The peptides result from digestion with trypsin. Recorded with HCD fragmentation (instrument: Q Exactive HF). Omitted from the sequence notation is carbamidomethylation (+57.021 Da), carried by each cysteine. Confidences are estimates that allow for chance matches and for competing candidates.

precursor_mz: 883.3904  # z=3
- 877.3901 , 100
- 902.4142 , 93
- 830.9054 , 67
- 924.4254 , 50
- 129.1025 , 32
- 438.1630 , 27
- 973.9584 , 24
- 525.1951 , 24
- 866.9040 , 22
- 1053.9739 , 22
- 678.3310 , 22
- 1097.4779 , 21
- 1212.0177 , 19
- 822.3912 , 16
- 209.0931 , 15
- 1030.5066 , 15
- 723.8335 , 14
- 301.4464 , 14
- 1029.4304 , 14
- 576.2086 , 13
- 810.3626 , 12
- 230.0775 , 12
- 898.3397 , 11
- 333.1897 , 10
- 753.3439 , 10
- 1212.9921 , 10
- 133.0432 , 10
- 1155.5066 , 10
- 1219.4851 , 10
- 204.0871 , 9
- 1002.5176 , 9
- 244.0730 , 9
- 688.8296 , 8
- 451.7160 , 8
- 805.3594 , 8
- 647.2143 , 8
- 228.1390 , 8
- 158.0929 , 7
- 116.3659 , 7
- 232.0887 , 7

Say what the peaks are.
| m/z | ion |
|---|---|
| 805.3594 | y7 |
| 902.4142 | y8 +P |
| 451.7160 | y8++ |
| 1030.5066 | y9 +K |
| 688.8296 | y12++ +CSV |
| 753.3439 | y13++ +E |
| 810.3626 | y14++ +N |
| 866.9040 | y15++ +L |
| 924.4254 | y16++ +D |
| 973.9584 | y17++ +V |
| 1053.9739 | y18++ +C |
| 1097.4779 | y19++ +S |
| 1212.0177 | y22++ +GGD |
| 1029.4304 | b10 |
| 158.0929 | y1-NH3 |
| 209.0931 | b2-NH3 |
| 438.1630 | b5-NH3 |
| 525.1951 | b6-NH3 |
| 898.3397 | b9-H2O |
| 877.3901 | prec-H2O+++ |
| 230.0775 | int(GGD) |
| 133.0432 | C(cam) immonium |

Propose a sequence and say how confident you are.
QPGGDSCVDLNECSVKPGICENGR (0.99)